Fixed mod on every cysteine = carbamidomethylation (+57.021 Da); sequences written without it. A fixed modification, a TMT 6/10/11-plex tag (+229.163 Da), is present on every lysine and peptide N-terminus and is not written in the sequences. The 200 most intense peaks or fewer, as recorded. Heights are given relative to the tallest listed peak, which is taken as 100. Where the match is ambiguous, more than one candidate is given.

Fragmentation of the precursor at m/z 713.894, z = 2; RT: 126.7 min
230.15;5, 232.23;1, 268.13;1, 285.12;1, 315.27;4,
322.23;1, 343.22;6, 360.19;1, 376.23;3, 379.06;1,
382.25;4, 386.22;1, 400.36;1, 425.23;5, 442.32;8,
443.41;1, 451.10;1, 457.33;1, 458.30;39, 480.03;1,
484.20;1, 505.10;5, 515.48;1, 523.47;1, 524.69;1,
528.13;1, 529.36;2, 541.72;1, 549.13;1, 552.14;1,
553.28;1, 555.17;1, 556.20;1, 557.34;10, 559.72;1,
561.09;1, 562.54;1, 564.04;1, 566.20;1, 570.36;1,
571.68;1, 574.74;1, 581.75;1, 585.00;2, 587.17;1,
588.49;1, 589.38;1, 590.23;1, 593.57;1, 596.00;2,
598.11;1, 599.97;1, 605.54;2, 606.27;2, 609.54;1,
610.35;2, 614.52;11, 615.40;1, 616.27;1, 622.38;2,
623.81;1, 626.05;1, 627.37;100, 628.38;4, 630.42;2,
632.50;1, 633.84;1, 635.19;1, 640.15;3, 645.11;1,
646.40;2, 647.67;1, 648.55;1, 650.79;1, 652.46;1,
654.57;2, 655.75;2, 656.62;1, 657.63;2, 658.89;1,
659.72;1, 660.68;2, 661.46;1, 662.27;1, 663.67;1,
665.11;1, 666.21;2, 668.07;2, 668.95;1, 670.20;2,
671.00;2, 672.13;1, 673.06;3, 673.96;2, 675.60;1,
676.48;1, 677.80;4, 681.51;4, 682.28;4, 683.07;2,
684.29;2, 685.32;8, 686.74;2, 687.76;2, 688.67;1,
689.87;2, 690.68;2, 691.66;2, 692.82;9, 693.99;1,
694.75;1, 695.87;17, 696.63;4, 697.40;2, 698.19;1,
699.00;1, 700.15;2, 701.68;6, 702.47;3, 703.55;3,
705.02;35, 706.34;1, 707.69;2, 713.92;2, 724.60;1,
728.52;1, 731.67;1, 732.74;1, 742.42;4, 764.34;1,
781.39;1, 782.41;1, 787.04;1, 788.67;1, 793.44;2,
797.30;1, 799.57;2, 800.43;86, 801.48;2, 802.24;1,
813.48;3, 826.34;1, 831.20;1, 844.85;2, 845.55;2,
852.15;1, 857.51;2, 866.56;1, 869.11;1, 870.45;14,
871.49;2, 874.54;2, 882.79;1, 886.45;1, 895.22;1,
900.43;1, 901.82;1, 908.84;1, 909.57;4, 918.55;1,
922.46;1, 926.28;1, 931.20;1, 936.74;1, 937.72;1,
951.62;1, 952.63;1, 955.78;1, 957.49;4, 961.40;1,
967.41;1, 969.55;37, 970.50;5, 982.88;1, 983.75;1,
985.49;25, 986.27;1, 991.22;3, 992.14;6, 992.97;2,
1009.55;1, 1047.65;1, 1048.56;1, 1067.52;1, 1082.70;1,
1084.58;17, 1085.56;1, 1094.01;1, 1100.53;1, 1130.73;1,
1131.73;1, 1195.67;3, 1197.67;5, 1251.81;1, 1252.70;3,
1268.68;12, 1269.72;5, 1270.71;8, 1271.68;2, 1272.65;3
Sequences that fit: {"LDVGADGQPLGR": "99%"}
Molecular formula: C58[13C]4H104N17[15N]O20
Monoisotopic mass: 1425.7779 Da
Share of listed intensity explained: 60%
Cleavages seen: 10 of 11
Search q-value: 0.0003
Observed mass: 1425.773 Da
Termini: one end was not made by the enzyme
Order taken from the database: P9-L10
Peaks accounted for: [(442.32, "y4"), (627.37, "y6"), (742.42, "y7"), (813.48, "y8"), (870.45, "y9"), (969.55, "y10"), (1084.58, "y11"), (343.22, "b1"), (458.30, "b2"), (557.34, "b3"), (614.52, "b4"), (685.32, "b5"), (800.43, "b6"), (857.51, "b7"), (985.49, "b8"), (1195.67, "b10"), (1252.70, "b11"), (425.23, "y4-NH3"), (315.27, "a1"), (957.49, "a8"), (705.02, "prec-H2O^2+"), (443.41, "y4 13C"), (615.40, "b4 13C"), (628.38, "y6 13C"), (801.48, "b6 13C"), (871.49, "y9 13C"), (970.50, "y10 13C"), (1085.56, "y11 13C")]

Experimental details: Sample origin: Rattus norvegicus. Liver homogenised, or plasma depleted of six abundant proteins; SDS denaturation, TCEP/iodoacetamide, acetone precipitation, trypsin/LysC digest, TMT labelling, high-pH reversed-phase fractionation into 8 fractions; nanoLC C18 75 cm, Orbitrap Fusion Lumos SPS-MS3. Experimental condition: strain: Han Wistar (RjHan:WI); time: 12 weeks on diet; diet: CDAA and CSAA animals mixed in one TMT plex. Digestion: trypsin. Spectra were recorded on Orbitrap Fusion Lumos using CID fragmentation. The fragment scans are low resolution (about ±0.5 m/z).